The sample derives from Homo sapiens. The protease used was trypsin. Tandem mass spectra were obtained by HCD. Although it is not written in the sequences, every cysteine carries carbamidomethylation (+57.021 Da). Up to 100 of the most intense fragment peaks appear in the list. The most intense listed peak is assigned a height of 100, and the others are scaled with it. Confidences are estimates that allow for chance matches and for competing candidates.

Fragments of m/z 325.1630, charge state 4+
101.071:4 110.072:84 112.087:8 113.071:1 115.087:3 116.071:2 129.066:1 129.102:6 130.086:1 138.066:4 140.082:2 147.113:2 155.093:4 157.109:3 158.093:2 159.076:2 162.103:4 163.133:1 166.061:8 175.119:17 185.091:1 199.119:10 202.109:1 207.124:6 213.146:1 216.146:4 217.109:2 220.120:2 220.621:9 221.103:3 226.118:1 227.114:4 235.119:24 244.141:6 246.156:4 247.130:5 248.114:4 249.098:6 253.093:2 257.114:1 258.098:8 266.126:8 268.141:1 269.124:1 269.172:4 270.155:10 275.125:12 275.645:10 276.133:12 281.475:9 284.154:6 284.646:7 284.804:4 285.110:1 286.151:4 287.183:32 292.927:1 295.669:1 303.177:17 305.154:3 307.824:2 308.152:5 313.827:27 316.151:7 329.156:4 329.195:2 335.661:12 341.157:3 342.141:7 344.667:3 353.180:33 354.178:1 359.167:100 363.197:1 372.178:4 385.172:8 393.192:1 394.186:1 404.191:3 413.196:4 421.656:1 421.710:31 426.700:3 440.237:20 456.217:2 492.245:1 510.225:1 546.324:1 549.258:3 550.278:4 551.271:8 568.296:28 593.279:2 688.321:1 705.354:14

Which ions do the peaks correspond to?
{"imm(Q)": 101.071, "imm(H)": 110.072, "imm(R-NH3)": 112.087, "y(1)-H2O": 157.109, "y(1)-NH3": 158.093, "y(1)": 175.119, "internal PH-CO": 207.124, "a(2)": 216.146, "y(3)++": 220.621, "b(2)-NH3": 227.114, "internal PH": 235.119, "b(2)": 244.141, "internal HH-CO": 247.130, "internal HQ": 266.126, "internal HH": 275.125, "y(6)+++": 281.475, "y(2)-NH3": 286.151, "y(2)": 303.177, "y(7)+++": 313.827, "b(3)-H2O": 341.157, "b(3)-NH3": 342.141, "y(5)-NH3++": 344.667, "y(5)++": 353.180, "b(3)": 359.167, "internal PHH": 372.178, "internal QHQ": 394.186, "y(6)-NH3++": 413.196, "y(6)++": 421.710, "y(3)": 440.237, "b(4)": 456.217, "y(4)-NH3": 551.271, "y(4)": 568.296, "b(5)": 593.279, "y(5)-NH3": 688.321, "y(5)": 705.354}

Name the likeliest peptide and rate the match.
RSDPHHQHQR (very strong)

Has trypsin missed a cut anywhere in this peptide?
After R1; 1 in total.

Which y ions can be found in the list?
y1, y2, y3, y4, y5, y6 and y7.